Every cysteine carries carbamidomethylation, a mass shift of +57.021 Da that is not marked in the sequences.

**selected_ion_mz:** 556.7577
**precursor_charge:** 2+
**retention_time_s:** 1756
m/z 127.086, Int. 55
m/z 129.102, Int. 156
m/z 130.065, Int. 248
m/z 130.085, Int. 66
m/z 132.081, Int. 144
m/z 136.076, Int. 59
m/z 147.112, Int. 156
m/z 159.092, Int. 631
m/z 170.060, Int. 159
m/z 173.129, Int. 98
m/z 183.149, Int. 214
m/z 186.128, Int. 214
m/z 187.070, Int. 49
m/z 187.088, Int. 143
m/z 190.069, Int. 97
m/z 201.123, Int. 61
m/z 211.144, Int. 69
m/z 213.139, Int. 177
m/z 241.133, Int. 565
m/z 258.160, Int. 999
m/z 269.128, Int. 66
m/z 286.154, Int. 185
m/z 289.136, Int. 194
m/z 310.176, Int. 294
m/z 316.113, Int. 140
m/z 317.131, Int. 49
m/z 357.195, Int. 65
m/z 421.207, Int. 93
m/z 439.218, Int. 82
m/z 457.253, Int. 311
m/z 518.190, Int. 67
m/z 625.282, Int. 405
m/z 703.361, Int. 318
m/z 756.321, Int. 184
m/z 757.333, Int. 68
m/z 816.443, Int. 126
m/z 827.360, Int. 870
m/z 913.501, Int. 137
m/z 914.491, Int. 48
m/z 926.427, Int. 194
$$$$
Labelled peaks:
- a2, 258.160
- y7, 827.360
- immonium W, 159.092
- y5, 625.282
- y2, 310.176
- y8, 926.427
- b2, 286.154
- y6, 756.321
- y1, 147.112
- y1-H2O, 129.102
- GEE internal, 316.113
- y3-H2O, 421.207
- y3, 439.218
- y1-NH3, 130.085
- b3, 357.195
- immonium Y, 136.076
- GE internal, 187.070
Proposed peptide: WVAMGEEYK, probability 0.99
PTMs: none | Precursor error: +0.0 ppm | Intensity explained: 56% | Cleavages seen: 7 of 8 | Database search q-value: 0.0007 | Source protein: Pyruvate formate-lyase 1-activating enzyme (pflA, P0A9N6) | Position in protein: 210-218 | Protein's organism: Escherichia coli | Observed mass: 1111.501 Da

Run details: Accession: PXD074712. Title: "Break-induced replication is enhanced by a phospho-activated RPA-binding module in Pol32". Species listed for the study: Escherichia coli and Saccharomyces cerevisiae. Sample details: material: recombinant Trx-Pol32 RBM (aa 248-264) fusion protein expressed in E. coli; treatment: in vitro kinase reaction with TAP-tagged Rim11. Proteins were digested with trypsin. Instrument used: Orbitrap Exploris 480. Fragmentation used: HCD.